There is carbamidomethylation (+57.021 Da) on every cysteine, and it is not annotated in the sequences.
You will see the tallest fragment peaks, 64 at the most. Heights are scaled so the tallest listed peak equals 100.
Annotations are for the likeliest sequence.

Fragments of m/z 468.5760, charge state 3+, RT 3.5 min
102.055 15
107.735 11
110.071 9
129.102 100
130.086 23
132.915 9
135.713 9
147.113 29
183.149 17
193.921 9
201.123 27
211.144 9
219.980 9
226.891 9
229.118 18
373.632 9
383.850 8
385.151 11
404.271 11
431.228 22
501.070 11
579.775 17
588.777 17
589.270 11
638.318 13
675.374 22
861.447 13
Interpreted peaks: 147.113: y1 | 675.374: y6 | 861.447: y8 | 431.228: y8^2 | 588.777: y11^2 | 638.318: y12^2 | 579.775: b11^2 | 129.102: y1-18 | 130.086: y1-17 | 211.144: b2-17 | 102.055: immonium E
Shortlist: {"KVEADGEGDRTVK": 0.99}
Modifications: none; Monoisotopic mass: 1402.7052 Da; Mass error: +0.7 ppm; Matched intensity: 60%; Backbone bonds with an ion: 6 of 12; Protein's organism: Aspergillus brasiliensis; Neutral mass: 1402.706 Da; Residues the ladder does not order: E3-D5, G6-E7, G8-T11

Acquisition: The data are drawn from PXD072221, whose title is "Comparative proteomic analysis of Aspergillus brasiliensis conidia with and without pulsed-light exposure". The sample comes from Aspergillus brasiliensis CBS 101740. Sample conditions: strain: CBS 101740; material: conidia; treatment: pulsed light; dose: 1.24 J/cm2. Digestion enzyme: trypsin. Tandem mass spectra were obtained on Q Exactive HF.